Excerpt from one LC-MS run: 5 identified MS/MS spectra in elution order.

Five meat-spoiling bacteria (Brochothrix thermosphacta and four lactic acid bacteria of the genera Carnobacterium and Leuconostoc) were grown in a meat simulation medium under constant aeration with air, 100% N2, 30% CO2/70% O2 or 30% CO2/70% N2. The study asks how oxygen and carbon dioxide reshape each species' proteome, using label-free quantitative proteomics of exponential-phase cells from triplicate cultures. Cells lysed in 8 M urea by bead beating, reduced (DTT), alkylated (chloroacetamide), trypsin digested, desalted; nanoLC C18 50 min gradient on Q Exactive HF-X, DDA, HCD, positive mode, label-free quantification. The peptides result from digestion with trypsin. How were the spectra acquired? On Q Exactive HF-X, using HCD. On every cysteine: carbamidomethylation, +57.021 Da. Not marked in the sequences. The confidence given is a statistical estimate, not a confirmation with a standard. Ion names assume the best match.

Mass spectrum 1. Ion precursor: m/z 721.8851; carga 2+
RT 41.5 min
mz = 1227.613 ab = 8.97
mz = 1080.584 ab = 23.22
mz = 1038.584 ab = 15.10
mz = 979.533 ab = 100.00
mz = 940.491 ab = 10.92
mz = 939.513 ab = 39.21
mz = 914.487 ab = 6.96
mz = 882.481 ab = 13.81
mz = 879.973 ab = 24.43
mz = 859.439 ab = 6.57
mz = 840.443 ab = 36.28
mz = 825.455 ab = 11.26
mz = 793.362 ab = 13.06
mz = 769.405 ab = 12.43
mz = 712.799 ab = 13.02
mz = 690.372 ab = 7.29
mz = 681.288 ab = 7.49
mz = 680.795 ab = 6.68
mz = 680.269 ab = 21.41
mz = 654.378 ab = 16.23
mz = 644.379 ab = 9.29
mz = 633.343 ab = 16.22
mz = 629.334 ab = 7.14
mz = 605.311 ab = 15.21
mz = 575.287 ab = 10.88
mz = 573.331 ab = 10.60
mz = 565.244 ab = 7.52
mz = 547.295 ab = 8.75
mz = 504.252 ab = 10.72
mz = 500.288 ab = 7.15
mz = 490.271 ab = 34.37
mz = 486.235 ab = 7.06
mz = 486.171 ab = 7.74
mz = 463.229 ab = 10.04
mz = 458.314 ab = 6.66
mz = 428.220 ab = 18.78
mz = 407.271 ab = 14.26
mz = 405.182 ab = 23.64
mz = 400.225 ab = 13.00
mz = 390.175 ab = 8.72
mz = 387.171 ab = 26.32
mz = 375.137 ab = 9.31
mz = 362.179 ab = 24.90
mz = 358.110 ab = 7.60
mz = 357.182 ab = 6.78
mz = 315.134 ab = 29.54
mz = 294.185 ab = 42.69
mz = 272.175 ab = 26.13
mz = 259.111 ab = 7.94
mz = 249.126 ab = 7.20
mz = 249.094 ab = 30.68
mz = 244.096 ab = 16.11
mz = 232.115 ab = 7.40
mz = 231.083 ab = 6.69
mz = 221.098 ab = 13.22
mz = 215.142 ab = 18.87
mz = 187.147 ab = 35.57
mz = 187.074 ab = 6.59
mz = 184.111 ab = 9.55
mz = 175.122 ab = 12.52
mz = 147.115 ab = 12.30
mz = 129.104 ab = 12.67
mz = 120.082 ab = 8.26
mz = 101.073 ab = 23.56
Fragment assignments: 175.122 is y1 +R, 272.175 is y2 +P, 500.288 is y4 +VE, 629.334 is y5 +E, 825.455 is y7 +PV, 882.481 is y8 +G, 979.533 is y9 +P, 490.271 is y9²⁺, 1080.584 is y10 +T, 1227.613 is y11 +M[Oxidation], 215.142 is b2 +TI, 362.179 is b3 +M[Oxidation], 463.229 is b4 +T, 605.311 is y11-H2O²⁺, 187.147 is a2
Peptide call: TIM[Oxidation]TPGPVEVEPR as its M+1 isotope
Est. probability: 0.99
Modifications: oxidation on M3
Monoisotopic mass: 1440.7283 Da
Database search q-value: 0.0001
Protein match: Alanine--glyoxylate aminotransferase family protein (RAK27_04655, A0AAW9JQS2)
Residues whose order the peaks leave open: T1-I2, P7-V8, V10-E11

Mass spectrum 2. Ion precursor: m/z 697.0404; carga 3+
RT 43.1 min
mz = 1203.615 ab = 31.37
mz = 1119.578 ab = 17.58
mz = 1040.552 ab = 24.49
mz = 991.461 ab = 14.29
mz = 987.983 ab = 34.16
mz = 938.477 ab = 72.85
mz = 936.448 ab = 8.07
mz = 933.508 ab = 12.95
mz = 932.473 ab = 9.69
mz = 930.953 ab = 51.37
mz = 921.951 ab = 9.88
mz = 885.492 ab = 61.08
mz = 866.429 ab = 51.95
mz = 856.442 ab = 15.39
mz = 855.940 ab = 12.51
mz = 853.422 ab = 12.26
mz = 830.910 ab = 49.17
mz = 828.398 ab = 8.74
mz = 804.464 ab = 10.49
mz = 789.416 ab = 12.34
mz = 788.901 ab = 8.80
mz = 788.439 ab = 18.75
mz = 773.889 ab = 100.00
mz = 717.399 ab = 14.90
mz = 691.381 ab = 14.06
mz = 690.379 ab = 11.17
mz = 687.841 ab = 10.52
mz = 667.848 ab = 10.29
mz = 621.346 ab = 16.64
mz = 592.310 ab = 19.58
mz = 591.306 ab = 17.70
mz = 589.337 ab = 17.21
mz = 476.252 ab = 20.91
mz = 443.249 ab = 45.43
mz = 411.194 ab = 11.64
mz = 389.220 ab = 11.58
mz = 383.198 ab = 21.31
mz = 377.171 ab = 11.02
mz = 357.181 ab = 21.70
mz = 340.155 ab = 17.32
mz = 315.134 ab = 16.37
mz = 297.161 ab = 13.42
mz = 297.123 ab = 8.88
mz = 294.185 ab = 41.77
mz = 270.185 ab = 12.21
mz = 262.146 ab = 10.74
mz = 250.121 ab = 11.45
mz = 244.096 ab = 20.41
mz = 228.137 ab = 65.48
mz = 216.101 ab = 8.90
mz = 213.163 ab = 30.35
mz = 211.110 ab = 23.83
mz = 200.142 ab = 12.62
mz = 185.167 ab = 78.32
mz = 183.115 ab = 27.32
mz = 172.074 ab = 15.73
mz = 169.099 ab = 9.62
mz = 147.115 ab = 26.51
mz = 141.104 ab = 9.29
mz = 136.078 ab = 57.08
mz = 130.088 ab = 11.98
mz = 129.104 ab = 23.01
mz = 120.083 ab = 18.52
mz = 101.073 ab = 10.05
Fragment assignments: 147.115 is y1 +K, 389.220 is y4 +GGQ, 476.252 is y5 +S, 589.337 is y6 +L, 717.399 is y7 +Q, 788.439 is y8 +A, 885.492 is y9 +P, 443.249 is y9²⁺, 788.901 is y15²⁺, 853.422 is y16²⁺ +E, 938.477 is y18²⁺ +GL, 213.163 is b2 +LV, 270.185 is b3 +G, 1040.552 is b10, 1203.615 is b11 +Y, 129.104 is y1-H2O, 130.088 is y1-NH3, 185.167 is a2, 141.104 is int(PA-CO), 169.099 is int(PA), 297.161 is int(PAQ), 357.181 is int(GLEG), 101.073 is Imm-Q, 136.078 is Imm-Y
Peptide call: LVGLEGREDAYPAQLSGGQK as its M+1 isotope
Est. probability: 0.99
Modifications: none
Monoisotopic mass: 2087.0647 Da
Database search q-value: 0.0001
Protein match: Methionine ABC transporter ATP-binding protein (RAK27_00455, A0AAW9K012)
Residues whose order the peaks leave open: L1-V2, G6-A10, G17-Q19

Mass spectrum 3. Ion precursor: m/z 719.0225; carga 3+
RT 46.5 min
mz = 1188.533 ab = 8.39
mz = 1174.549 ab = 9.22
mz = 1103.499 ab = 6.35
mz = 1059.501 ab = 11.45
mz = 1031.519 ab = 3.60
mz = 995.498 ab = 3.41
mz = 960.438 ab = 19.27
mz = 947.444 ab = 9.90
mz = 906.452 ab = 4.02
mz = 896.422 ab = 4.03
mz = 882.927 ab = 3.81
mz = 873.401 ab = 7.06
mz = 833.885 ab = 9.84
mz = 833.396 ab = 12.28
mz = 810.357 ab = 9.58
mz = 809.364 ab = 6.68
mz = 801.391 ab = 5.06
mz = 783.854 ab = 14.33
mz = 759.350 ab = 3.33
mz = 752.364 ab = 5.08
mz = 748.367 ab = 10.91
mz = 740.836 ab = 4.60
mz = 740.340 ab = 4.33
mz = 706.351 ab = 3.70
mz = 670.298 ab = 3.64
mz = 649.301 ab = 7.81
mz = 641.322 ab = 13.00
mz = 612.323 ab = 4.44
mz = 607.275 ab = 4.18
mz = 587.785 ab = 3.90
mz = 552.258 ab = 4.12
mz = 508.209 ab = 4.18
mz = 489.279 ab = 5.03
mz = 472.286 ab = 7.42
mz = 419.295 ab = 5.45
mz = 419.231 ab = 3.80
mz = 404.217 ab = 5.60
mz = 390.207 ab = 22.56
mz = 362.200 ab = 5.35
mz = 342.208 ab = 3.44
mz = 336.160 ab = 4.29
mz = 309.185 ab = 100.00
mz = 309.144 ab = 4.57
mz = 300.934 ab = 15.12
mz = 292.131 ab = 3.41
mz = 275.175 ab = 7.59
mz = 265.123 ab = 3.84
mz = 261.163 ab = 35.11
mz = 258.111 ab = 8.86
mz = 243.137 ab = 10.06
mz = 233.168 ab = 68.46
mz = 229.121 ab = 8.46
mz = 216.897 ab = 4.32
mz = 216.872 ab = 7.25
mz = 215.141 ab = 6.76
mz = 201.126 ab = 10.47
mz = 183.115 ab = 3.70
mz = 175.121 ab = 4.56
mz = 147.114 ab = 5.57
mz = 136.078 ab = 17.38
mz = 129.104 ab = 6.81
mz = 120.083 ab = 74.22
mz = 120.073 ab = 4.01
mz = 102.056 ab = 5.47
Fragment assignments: 147.114 is y1 +K, 275.175 is y3 +GA, 404.217 is y4 +E, 612.323 is y6 +AH, 759.350 is y7 +M[Oxidation], 873.401 is y8 +N, 960.438 is y9 +S, 1059.501 is y10 +V, 1188.533 is y11 +E, 740.340 is y13²⁺ +YQ, 783.854 is y14²⁺ +S, 833.396 is y15²⁺ +V, 882.927 is y16²⁺ +V, 947.444 is y17²⁺ +E, 261.163 is b2 +FL, 390.207 is b3 +E, 489.279 is b4 +V, 129.104 is y1-H2O, 201.126 is y2-NH3, 995.498 is y10-CH4SO, 801.391 is y15-CH4SO²⁺, 233.168 is a2, 215.141 is int(LE-CO), 229.121 is int(EV), 243.137 is int(LE), 258.111 is int(QE), 292.131 is int(YQ), 342.208 is int(LEV), 508.209 is int(SYQE), 102.056 is Imm-E, 120.083 is Imm-F, 136.078 is Imm-Y, 740.836 is y13²⁺ iso1
Peptide call: FLEVVSYQEVSNM[Oxidation]AHEGAK as its M+1 isotope
Est. probability: 0.99
Modifications: oxidation on M13
Monoisotopic mass: 2153.0099 Da
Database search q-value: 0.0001
Protein match: Aspartokinase (dapG, A0AAW9K5G3)
Residues whose order the peaks leave open: F1-L2, Y7-Q8, A14-H15, G17-A18

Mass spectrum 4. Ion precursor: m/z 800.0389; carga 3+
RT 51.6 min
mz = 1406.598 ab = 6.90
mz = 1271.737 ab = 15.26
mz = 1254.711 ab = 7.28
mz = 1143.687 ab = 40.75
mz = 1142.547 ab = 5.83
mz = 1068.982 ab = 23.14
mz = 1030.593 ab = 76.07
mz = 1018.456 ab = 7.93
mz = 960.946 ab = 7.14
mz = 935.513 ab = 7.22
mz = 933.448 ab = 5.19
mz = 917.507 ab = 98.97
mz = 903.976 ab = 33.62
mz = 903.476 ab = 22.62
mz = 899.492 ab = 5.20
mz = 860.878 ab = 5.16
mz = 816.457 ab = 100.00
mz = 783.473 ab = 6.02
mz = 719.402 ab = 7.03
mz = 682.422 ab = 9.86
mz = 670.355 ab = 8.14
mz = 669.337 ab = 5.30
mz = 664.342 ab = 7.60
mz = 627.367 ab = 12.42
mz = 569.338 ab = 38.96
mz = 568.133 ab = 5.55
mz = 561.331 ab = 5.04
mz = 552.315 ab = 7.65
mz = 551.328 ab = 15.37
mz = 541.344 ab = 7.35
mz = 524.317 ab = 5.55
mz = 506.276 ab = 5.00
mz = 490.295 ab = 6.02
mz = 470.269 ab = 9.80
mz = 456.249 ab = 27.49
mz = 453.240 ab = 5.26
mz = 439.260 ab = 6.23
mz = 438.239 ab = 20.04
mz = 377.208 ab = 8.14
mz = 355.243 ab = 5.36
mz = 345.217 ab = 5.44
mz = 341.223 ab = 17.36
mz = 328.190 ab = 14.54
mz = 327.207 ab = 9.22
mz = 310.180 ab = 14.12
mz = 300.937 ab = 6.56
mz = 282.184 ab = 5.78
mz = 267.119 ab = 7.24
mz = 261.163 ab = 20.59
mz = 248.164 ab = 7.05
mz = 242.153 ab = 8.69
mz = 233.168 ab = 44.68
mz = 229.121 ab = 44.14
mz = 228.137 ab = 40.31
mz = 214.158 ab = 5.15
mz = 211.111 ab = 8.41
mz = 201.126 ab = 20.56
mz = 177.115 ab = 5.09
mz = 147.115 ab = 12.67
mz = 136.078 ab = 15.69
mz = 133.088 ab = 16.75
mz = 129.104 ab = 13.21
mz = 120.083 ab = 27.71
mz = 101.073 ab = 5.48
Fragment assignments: 147.115 is y1 +K, 506.276 is y4 +DMI, 669.337 is y5 +Y, 933.448 is y7 +TY, 1406.598 is y12, 860.878 is y15²⁺ +ADK, 960.946 is y17²⁺ +SL, 1018.456 is y18²⁺ +D, 1068.982 is y19²⁺ +T, 261.163 is b2 +IF, 129.104 is y1-H2O, 233.168 is a2, 120.083 is Imm-F, 136.078 is Imm-Y
Peptide call: IFTDSLADKGEDGDTYYDMIK as its M+1 isotope
Est. probability: 0.90
Modifications: none
Monoisotopic mass: 2396.0730 Da
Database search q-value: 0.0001
Protein match: Metal ABC transporter substrate-binding protein (RAK27_11210, A0AAW9JX80)
Residues whose order the peaks leave open: I1-F2, S5-L6, A7-K9, G10-D14, T15-Y16, D18-I20

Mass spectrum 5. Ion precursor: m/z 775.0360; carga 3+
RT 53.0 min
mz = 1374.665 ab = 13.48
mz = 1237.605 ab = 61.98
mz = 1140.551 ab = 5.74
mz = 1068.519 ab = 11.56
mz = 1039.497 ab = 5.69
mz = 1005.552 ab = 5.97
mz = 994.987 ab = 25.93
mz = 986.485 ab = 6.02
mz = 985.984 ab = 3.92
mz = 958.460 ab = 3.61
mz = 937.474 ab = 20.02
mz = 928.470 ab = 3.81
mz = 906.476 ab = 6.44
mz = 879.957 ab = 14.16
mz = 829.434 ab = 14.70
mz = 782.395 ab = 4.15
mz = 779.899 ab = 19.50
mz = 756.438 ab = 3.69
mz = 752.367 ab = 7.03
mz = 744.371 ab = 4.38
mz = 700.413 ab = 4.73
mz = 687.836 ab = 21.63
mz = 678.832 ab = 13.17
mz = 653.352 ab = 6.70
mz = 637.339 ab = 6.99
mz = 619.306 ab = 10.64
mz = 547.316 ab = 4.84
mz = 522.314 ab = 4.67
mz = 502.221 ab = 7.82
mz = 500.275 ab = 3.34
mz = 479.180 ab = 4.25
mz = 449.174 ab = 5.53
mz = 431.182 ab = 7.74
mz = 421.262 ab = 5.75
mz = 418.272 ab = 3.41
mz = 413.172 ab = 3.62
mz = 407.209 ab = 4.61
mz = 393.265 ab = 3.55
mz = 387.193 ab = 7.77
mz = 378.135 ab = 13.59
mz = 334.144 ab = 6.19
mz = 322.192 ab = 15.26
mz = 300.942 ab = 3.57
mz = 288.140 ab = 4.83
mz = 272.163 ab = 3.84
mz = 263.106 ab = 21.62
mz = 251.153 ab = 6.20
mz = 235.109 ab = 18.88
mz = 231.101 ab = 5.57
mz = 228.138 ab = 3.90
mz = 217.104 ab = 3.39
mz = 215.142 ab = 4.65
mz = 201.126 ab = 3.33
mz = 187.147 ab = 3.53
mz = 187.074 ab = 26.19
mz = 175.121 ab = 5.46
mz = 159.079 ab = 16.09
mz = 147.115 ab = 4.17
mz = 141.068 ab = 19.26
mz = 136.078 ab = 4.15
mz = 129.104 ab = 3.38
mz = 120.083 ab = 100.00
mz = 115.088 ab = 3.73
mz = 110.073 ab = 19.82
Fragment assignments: 175.121 is y1 +R, 407.209 is y3 +TM, 653.352 is y5 +FV, 782.395 is y6 +E, 1039.497 is y9 +GAE, 1140.551 is y10 +T, 1237.605 is y11 +P, 619.306 is y11²⁺, 1374.665 is y12 +H, 687.836 is y12²⁺, 779.899 is y14²⁺ +AI, 829.434 is y15²⁺ +V, 879.957 is y16²⁺ +T, 937.474 is y17²⁺ +D, 994.987 is y18²⁺ +D, 1068.519 is y19²⁺ +F, 187.074 is b2 +AD, 334.144 is b3 +F, 449.174 is b4 +D, 958.460 is b18²⁺, 678.832 is y12-H2O²⁺, 928.470 is y17-H2O²⁺, 985.984 is y18-H2O²⁺, 159.079 is a2, 201.126 is int(TV), 235.109 is int(DF-CO), 251.153 is int(IH), 263.106 is int(DF), 272.163 is int(TVA), 322.192 is int(AIH), 378.135 is int(DFD), 387.193 is int(DTVA), 421.262 is int(VAIH), 431.182 is int(DDTV), 479.180 is int(FDDT), 110.073 is Imm-H, 120.083 is Imm-F, 986.485 is y18-H2O²⁺ iso1
Peptide call: ADFDDTVAIHPTGAEEFVTMR as its M+1 isotope
Est. probability: 0.99
Modifications: none
Monoisotopic mass: 2321.0634 Da
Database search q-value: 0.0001
Protein match: Glutathione reductase (gorA, A0AAW9JQB9)
Residues whose order the peaks leave open: A1-D2, A8-I9, G13-E15, F17-V18, T19-M20